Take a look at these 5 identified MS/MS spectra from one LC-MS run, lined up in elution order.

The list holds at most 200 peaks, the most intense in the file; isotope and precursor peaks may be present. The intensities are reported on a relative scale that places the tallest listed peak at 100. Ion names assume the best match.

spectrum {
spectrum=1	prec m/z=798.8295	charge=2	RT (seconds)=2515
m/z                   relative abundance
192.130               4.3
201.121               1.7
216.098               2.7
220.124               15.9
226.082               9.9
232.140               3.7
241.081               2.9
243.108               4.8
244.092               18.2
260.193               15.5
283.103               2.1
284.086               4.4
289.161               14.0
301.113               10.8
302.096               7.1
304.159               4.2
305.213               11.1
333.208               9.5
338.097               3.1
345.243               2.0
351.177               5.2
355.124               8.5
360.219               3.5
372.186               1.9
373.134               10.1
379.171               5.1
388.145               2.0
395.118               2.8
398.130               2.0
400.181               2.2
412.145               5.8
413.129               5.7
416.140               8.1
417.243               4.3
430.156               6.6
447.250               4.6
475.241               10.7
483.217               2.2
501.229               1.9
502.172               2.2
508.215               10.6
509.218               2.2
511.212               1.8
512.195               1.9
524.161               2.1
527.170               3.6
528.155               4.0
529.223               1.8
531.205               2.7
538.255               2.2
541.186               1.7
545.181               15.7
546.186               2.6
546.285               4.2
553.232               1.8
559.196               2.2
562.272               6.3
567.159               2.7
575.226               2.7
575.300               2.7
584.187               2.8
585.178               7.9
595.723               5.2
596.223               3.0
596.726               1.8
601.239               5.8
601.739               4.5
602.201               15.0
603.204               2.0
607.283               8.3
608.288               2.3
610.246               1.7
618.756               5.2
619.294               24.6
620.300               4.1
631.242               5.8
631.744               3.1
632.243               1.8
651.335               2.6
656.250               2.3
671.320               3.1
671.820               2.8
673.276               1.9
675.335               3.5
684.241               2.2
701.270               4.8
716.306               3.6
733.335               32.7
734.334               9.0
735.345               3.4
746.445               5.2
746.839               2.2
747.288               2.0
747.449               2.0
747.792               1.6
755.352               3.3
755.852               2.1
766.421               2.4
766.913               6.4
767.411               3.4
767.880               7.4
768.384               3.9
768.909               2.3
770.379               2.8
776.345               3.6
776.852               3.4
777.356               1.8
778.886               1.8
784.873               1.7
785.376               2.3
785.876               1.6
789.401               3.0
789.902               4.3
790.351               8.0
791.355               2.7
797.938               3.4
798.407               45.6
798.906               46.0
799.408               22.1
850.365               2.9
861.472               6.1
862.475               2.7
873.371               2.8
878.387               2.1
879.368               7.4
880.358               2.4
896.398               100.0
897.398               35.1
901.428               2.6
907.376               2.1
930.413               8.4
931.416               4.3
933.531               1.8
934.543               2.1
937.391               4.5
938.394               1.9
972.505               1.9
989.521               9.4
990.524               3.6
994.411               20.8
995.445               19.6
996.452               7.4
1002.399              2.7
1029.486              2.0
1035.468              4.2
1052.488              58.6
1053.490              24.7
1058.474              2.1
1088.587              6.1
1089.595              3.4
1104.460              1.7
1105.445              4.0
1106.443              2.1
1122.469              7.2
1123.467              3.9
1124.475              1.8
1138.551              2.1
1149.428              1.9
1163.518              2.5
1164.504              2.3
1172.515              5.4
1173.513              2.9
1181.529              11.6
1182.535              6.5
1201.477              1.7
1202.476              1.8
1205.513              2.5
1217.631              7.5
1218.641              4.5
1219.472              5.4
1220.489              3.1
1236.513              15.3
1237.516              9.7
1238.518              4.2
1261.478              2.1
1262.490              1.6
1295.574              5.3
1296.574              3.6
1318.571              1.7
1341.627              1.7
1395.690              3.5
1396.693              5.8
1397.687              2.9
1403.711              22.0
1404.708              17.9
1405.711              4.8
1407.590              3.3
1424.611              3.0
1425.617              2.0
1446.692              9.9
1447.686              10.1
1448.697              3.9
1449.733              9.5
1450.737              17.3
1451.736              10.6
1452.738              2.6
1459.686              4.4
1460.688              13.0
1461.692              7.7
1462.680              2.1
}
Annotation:
232.14  y2
289.16  y3
475.24  y4
562.27  y5
619.29  y6
733.34  y7
896.40  y8
1052.49  y10
1181.53  y11
1295.57  y12
1424.61  y13
302.10  b2
416.14  b3
545.18  b4
602.20  b5
701.27  b6
716.31  y7-NH3
878.39  y8-H2O
879.37  y8-NH3
1035.47  y10-NH3
1163.52  y11-H2O
1164.50  y11-NH3
1407.59  y13-NH3
284.09  b2-H2O
398.13  b3-H2O
527.17  b4-H2O
528.16  b4-NH3
584.19  b5-H2O
585.18  b5-NH3
684.24  b6-NH3
388.15  a3
673.28  a6
216.10  EN-CO internal
226.08  EN-H2O internal
244.09  EN internal
283.10  NEG-H2O internal
301.11  NEG internal
355.12  ENE-H2O internal
373.13  ENE internal
400.18  NEGV internal
430.16  ENEG internal
546.19  b4 M+1
603.20  b5 M+1
620.30  y6 M+1
734.33  y7 M+1
897.40  y8 M+1
1053.49  y10 M+1
1182.54  y11 M+1
1296.57  y12 M+1
1425.62  y13 M+1
Interpretation: [Carbamyl]-EENEGVYNGSWGGR
Estimated confidence: strong, 90%
Precursor mass error: -9.8 ppm; Matched intensity: 40%; Protein: Alpha-aminoadipic semialdehyde dehydrogenase (ALDH7A1, P49419); Protein positions: 49-62; Neutral mass: 1595.644 Da

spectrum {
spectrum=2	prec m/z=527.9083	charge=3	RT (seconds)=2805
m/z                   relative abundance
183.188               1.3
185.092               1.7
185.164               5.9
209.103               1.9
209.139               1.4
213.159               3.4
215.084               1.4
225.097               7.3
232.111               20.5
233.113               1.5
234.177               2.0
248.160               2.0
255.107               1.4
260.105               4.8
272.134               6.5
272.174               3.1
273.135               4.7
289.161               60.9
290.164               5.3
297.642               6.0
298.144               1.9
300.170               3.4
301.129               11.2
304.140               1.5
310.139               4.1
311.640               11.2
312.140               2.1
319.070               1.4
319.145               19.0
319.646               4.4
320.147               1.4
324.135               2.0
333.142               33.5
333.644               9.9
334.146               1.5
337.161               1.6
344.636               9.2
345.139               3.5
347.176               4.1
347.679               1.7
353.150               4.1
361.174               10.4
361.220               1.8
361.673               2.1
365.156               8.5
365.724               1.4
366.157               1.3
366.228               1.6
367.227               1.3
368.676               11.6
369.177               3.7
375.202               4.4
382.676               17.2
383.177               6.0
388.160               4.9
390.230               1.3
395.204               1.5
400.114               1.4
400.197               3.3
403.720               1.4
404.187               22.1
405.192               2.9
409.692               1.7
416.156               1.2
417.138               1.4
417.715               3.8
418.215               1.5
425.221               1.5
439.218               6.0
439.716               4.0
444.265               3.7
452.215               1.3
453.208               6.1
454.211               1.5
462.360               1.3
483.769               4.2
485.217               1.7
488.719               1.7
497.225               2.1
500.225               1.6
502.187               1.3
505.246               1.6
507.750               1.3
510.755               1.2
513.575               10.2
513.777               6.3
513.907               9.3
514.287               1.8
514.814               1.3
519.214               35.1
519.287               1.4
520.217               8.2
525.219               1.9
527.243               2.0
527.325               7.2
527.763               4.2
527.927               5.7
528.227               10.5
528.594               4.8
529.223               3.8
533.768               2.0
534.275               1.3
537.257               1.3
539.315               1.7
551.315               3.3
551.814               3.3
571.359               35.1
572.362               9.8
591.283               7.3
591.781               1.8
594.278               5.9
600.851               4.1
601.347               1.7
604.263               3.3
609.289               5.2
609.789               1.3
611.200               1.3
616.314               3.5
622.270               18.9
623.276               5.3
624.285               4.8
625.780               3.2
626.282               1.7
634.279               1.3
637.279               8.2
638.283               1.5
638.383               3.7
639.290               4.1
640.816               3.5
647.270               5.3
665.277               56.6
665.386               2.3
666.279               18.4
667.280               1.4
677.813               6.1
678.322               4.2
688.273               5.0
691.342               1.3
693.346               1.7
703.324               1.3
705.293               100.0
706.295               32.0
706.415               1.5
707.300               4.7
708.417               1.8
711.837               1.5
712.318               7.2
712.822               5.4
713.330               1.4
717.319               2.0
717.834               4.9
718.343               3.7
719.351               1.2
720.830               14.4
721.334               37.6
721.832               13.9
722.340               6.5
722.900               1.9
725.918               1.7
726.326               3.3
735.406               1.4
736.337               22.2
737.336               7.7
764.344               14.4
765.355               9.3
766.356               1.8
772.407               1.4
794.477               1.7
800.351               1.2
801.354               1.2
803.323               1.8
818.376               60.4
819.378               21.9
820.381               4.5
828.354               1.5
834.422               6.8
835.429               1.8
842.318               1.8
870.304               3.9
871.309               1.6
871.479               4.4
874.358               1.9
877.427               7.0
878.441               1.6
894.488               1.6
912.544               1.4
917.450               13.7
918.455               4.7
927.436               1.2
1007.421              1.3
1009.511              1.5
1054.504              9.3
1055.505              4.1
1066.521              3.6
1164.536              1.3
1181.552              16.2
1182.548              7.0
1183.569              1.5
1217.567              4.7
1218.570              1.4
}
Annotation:
289.16  y2
404.19  y3
519.21  y4
705.29  y5
353.15  y5 2+
818.38  y6
409.69  y6 2+
917.45  y7
1054.50  y8
1217.57  y9
609.29  y9 2+
677.81  y10 2+
452.22  y10 3+
721.33  y11 2+
365.16  b3
665.28  b5
333.14  b5 2+
764.34  b6
382.68  b6 2+
877.43  b7
439.22  b7 2+
272.13  y2-NH3
502.19  y4-NH3
688.27  y5-NH3
344.64  y5-NH3 2+
647.27  b5-H2O
324.14  b5-H2O 2+
337.16  a3
637.28  a5
185.16  VL-CO internal
213.16  VL internal
225.10  SH internal
272.17  LW-CO internal
273.14  HY-CO internal
300.17  LW internal
301.13  HY internal
388.16  SHY internal
400.20  YHV internal
417.14  WDD internal
525.22  SHYH internal
537.26  HYHV internal
290.16  y2 M+1
333.64  b5 2+ M+1
334.15  b5 2+ M+2
345.14  y5-NH3 2+ M+1
366.16  b3 M+1
383.18  b6 2+ M+1
405.19  y3 M+1
439.72  b7 2+ M+1
520.22  y4 M+1
609.79  y9 2+ M+1
638.28  a5 M+1
666.28  b5 M+1
667.28  b5 M+2
706.30  y5 M+1
707.30  y5 M+2
721.83  y11 2+ M+1
819.38  y6 M+1
820.38  y6 M+2
918.46  y7 M+1
1055.51  y8 M+1
1218.57  y9 M+1
Interpretation: [Carbamyl]-PSHYHVLWDDNR
Estimated confidence: very strong, 99%
Precursor mass error: -5.7 ppm; Matched intensity: 57%; Protein: Protein argonaute-2 (AGO2, Q9UKV8); Protein positions: 762-773; Neutral mass: 1580.703 Da

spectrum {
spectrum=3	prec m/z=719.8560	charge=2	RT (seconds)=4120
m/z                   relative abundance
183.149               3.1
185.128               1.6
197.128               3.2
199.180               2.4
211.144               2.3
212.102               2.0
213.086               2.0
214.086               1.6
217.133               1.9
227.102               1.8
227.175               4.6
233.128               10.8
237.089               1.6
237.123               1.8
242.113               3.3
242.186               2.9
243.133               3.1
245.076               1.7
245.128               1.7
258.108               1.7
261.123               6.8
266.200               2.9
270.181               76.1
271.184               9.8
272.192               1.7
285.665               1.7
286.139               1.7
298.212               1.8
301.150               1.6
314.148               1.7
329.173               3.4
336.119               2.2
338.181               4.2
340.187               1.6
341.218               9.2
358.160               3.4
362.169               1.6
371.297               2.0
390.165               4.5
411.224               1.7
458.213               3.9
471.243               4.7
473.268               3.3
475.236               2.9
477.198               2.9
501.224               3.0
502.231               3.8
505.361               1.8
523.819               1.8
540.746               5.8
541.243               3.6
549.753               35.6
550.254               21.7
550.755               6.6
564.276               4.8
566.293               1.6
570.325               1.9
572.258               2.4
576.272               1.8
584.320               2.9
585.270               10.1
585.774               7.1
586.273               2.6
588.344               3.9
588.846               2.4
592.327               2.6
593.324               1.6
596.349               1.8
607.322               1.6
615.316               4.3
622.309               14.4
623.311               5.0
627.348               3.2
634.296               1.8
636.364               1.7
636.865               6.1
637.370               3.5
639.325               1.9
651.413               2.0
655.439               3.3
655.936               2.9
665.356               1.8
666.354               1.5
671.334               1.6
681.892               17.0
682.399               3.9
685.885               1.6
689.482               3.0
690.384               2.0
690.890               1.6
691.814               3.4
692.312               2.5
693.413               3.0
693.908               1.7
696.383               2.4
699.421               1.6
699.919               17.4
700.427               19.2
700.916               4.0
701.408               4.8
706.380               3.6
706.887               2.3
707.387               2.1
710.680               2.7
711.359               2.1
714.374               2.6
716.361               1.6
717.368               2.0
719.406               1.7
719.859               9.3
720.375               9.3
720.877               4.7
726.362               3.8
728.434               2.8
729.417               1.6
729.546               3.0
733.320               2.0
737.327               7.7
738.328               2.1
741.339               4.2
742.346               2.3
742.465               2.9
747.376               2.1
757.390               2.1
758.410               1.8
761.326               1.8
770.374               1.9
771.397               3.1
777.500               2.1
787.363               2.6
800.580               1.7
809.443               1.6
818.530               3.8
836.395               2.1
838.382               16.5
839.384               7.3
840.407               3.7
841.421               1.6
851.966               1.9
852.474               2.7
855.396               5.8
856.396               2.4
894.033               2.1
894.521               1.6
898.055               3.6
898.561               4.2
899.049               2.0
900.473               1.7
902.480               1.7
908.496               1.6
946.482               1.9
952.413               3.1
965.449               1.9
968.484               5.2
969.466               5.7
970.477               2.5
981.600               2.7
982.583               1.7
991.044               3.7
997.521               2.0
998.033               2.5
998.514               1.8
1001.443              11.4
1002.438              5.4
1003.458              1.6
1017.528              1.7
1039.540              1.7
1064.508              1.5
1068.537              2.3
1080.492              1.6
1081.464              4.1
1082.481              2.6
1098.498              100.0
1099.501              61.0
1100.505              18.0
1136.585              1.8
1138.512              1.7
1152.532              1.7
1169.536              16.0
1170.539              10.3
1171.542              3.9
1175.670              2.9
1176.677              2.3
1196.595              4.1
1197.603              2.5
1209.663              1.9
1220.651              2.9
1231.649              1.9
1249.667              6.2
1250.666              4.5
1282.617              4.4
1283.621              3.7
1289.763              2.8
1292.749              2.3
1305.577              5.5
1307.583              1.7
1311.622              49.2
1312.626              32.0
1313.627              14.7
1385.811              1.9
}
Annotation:
338.18  y2
475.24  y3
622.31  y4
737.33  y5
838.38  y6
1001.44  y7
501.22  y7 2+
1098.50  y8
549.75  y8 2+
1169.54  y9
585.27  y9 2+
1282.62  y10
270.18  b2
341.22  b3
458.21  y3-NH3
1080.49  y8-H2O
1081.46  y8-NH3
540.75  y8-H2O 2+
242.19  a2
719.86  p 2+
185.13  LA internal
233.13  PY-CO internal
261.12  PY internal
362.17  PYT internal
477.20  PYTD internal
761.33  PYTDFH internal
271.18  b2 M+1
541.24  y8-H2O 2+ M+1
550.25  y8 2+ M+1
550.76  y8 2+ M+2
585.77  y9 2+ M+1
586.27  y9 2+ M+2
623.31  y4 M+1
738.33  y5 M+1
839.38  y6 M+1
1002.44  y7 M+1
1099.50  y8 M+1
1100.51  y8 M+2
1170.54  y9 M+1
1171.54  y9 M+2
1283.62  y10 M+1
Interpretation: [Carbamyl]-ILAPYTDFHYR
Estimated confidence: very strong, 99%
Precursor mass error: -4.6 ppm; Matched intensity: 49%; Protein: Rapamycin-insensitive companion of mTOR (RICTOR, Q6R327); Protein positions: 253-263; Neutral mass: 1437.697 Da

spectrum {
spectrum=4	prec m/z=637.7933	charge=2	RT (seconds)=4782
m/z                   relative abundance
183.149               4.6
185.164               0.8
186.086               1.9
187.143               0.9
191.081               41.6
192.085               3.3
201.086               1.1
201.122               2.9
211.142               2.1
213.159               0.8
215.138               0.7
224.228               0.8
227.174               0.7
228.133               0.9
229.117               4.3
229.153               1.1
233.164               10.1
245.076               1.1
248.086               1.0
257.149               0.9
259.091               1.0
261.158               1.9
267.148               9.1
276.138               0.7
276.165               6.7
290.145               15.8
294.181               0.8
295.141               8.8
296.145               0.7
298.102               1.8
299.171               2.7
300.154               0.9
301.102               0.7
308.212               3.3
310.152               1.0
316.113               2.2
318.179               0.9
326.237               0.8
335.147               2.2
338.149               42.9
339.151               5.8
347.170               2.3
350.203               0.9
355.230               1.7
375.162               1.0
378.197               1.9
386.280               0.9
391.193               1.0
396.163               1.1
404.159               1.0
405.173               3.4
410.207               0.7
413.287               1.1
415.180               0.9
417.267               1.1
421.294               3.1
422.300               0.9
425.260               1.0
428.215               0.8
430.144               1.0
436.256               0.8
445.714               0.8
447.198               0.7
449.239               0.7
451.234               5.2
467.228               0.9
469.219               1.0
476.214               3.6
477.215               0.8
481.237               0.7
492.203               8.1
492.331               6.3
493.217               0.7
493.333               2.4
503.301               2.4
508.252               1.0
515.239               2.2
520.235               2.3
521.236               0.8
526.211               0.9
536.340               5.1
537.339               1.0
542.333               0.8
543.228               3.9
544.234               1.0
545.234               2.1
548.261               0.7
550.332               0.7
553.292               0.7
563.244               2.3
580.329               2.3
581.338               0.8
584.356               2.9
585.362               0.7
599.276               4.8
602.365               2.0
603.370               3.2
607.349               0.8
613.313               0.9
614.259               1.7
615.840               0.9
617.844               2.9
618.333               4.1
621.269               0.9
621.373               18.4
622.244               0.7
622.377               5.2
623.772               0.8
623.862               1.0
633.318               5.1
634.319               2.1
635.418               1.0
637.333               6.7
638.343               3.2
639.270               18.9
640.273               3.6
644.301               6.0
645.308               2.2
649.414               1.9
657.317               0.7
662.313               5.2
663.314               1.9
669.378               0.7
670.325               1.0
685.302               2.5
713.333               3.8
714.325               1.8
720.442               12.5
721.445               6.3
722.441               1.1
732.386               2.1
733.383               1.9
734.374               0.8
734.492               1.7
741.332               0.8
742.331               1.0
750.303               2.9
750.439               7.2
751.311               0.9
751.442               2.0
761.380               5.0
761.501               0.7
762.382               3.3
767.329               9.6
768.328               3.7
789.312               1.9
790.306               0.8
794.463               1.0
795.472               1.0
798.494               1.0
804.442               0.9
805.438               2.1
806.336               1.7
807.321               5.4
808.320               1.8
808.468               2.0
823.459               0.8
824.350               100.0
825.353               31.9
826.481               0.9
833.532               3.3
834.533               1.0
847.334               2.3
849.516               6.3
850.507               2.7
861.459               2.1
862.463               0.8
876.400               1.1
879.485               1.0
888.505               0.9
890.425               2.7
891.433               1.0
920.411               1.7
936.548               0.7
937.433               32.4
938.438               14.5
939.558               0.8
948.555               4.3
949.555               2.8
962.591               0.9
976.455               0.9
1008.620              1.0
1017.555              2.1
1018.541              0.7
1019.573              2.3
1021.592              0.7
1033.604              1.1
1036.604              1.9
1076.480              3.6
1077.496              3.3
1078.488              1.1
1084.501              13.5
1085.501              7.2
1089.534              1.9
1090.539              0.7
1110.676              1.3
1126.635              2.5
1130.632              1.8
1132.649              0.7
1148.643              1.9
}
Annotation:
290.15  y2
405.17  y3
492.20  y4
767.33  y6
824.35  y7
937.43  y8
469.22  y8 2+
1084.50  y9
191.08  b1
338.15  b2
451.23  b3
508.25  b4
622.24  y5-NH3
750.30  y6-NH3
375.16  y6-H2O 2+
806.34  y7-H2O
807.32  y7-NH3
920.41  y8-NH3
310.15  a2
186.09  GQ internal
233.16  FI-CO internal
261.16  FI internal
299.17  IGQ internal
318.18  FIG internal
192.09  b1 M+1
339.15  b2 M+1
751.31  y6-NH3 M+1
768.33  y6 M+1
808.32  y7-NH3 M+1
825.35  y7 M+1
938.44  y8 M+1
1085.50  y9 M+1
Interpretation: [Carbamyl]-FFIGQFSDDR
Estimated confidence: very strong, 99%
Precursor mass error: -0.6 ppm; Matched intensity: 50%; Protein: DNA mismatch repair protein Msh6 (MSH6, P52701); Protein positions: 568-577; Neutral mass: 1273.572 Da

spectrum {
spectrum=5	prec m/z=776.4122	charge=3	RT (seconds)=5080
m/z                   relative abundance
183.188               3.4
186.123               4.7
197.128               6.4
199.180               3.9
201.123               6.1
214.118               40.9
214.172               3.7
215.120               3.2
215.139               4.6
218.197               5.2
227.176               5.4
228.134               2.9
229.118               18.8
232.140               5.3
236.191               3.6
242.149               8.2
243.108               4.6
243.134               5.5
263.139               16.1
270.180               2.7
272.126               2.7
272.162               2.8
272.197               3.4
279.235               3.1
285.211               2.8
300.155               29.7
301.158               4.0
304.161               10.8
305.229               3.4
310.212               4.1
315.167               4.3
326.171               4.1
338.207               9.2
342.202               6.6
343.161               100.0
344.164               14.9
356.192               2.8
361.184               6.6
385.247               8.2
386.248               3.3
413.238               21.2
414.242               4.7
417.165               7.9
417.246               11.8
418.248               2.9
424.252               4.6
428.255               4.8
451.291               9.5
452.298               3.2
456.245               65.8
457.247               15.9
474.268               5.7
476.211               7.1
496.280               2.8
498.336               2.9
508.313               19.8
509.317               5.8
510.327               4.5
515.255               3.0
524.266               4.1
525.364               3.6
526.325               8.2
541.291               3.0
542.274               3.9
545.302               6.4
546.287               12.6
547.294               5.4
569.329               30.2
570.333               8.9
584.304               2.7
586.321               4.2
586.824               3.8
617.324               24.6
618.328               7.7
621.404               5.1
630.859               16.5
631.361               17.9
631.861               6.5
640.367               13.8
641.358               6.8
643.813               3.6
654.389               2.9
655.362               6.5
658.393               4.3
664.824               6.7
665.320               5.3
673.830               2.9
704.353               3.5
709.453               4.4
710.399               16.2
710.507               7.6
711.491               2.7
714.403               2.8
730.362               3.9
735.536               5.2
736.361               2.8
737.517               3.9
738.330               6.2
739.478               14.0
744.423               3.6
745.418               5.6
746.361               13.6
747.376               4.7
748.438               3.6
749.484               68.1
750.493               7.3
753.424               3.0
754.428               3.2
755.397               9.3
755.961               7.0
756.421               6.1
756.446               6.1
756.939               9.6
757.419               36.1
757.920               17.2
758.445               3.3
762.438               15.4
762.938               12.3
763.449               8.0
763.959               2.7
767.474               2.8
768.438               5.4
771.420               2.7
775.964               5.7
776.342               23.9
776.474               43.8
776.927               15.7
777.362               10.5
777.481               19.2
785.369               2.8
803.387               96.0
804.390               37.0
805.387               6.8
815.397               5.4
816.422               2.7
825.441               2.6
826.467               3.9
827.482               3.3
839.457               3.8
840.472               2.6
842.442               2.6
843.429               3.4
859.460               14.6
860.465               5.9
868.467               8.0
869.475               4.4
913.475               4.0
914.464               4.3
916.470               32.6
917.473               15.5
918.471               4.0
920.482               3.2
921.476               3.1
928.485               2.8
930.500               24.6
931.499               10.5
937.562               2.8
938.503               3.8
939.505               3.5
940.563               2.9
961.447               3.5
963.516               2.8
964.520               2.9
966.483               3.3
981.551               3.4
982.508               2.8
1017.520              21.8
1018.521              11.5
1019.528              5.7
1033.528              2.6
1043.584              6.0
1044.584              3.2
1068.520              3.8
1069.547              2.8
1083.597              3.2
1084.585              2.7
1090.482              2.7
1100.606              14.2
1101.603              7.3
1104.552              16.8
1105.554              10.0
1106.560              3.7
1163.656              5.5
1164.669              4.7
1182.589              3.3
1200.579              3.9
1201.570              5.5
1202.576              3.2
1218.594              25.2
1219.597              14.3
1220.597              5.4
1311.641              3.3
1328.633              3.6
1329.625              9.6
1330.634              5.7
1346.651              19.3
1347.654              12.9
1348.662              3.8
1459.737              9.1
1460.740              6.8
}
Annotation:
304.16  y2
417.25  y3
546.29  y4
617.32  y5
746.36  y6
803.39  y7
916.47  y8
1017.52  y9
1104.55  y10
1218.59  y11
1346.65  y12
673.83  y12 2+
1459.74  y13
214.12  b2
343.16  b3
456.25  b4
569.33  b5
640.37  b6
755.40  b7
981.55  b9
1200.58  y11-H2O
1201.57  y11-NH3
1328.63  y12-H2O
1329.63  y12-NH3
664.82  y12-H2O 2+
186.12  a2
315.17  a3
197.13  TL-H2O internal
199.18  IL-CO internal
201.12  VE-CO internal
215.14  TL internal
227.18  IL internal
229.12  VE internal
242.15  IQ internal
243.11  QN internal
243.13  EI internal
272.16  TLG internal
300.16  LAD internal
342.20  VEI internal
356.19  IQN internal
413.24  ILAD internal
215.12  b2 M+1
301.16  LAD internal M+1
344.16  b3 M+1
414.24  ILAD internal M+1
418.25  y3 M+1
457.25  b4 M+1
547.29  y4 M+1
570.33  b5 M+1
618.33  y5 M+1
665.32  y12-H2O 2+ M+1
804.39  y7 M+1
805.39  y7 M+2
917.47  y8 M+1
918.47  y8 M+2
1018.52  y9 M+1
1019.53  y9 M+2
1105.55  y10 M+1
1106.56  y10 M+2
1202.58  y11-NH3 M+1
1219.60  y11 M+1
1220.60  y11 M+2
1330.63  y12-NH3 M+1
1347.65  y12 M+1
1348.66  y12 M+2
1460.74  y13 M+1
Interpretation: [Carbamyl]-AVEILADIIQNSTLGEAEIER
Estimated confidence: strong, 90%
Precursor mass error: +5.6 ppm; Matched intensity: 51%; Protein: Mitochondrial-processing peptidase subunit beta (PMPCB, O75439); Protein positions: 153-173; Neutral mass: 2326.215 Da

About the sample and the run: This one is from Homo sapiens. Sample details: strain: BT-474; material: cultured breast cancer cells; extract: full proteome, hydrophilic strong anion exchange fractionation; fraction: 22. Digestion of the proteins employed trypsin. MS2 fragmentation method: HCD.